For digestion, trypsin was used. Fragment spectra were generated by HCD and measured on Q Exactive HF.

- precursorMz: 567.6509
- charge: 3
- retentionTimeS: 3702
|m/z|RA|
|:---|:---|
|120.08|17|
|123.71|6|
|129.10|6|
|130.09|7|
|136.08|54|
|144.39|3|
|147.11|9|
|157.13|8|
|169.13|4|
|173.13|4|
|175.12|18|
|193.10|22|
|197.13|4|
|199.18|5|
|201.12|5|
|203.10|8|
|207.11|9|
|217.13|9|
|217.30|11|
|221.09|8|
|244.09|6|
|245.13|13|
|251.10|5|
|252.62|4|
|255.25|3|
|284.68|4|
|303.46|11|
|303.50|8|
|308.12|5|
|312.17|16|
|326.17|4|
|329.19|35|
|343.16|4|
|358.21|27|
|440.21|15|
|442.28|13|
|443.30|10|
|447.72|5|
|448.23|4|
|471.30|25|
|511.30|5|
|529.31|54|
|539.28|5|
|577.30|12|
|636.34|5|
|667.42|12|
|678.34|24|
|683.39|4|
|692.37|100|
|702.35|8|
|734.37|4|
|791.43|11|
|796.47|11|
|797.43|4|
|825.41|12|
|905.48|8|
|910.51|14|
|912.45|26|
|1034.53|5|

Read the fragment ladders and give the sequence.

The precursor ion (m/z 567.6509, charge 3+) has a neutral mass of 1699.931 Da.

We read the y series from the C-terminus, starting from water plus a proton (19.018):
y1 175.12: +156.10 = R
y3 329.19: +154.07 = a gap that could be G + P
y4 442.28: +113.09 = L/I
y5 529.31: +87.03 = S
y6 692.37: +163.06 = Y
y7 791.43: +99.06 = V
y8 905.48: +114.05 = N
y9 1034.53: +129.05 = E
MH+ exceeds the last y ion by 666.41, corresponding to unidentified residues

Reading from the N-terminal end, the b series starts at a proton (1.007):
b2 245.13: +244.12 = a gap that could be F + P, or L/I + M
b3 358.21: +113.08 = L/I
b4 471.30: +113.09 = L/I
b6 667.42: +196.12 = a gap that could be P + V
b7 796.47: +129.05 = E
b8 910.51: +114.04 = N

From these steps alone: [gap 244.12]LL[gap 196.12]ENVYSL[gap 154.07]R. L stands for leucine or isoleucine, which have the same mass.

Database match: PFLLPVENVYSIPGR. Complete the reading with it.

The gap of 244.12 is PF, calculated 244.121.
The gap of 196.12 is PV, calculated 196.121.
The gap of 154.07 is PG, calculated 154.074.
Whole peptide: calculated 1699.930 Da, measured 1699.931.

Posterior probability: 0.99
Peak annotations: 120.08 [imm F], 136.08 [imm Y], 169.13 [PV-CO internal], 173.13 [SI-CO internal], 175.12 [y1], 197.13 [PV internal], 201.12 [SI internal], 217.13 [a2], 244.09 [EN internal], 245.13 [b2], 251.10 [YS internal], 312.17 [y3-NH3], 329.19 [y3], 343.16 [VEN internal], 358.21 [b3], 440.21 [PVEN internal], 442.28 [y4], 471.30 [b4], 511.30 [y5-H2O], 529.31 [y5], 539.28 [PVENV internal], 667.42 [b6], 692.37 [y6], 702.35 [PVENVY internal], 791.43 [y7], 796.47 [b7], 905.48 [y8], 910.51 [b8], 1034.53 [y9]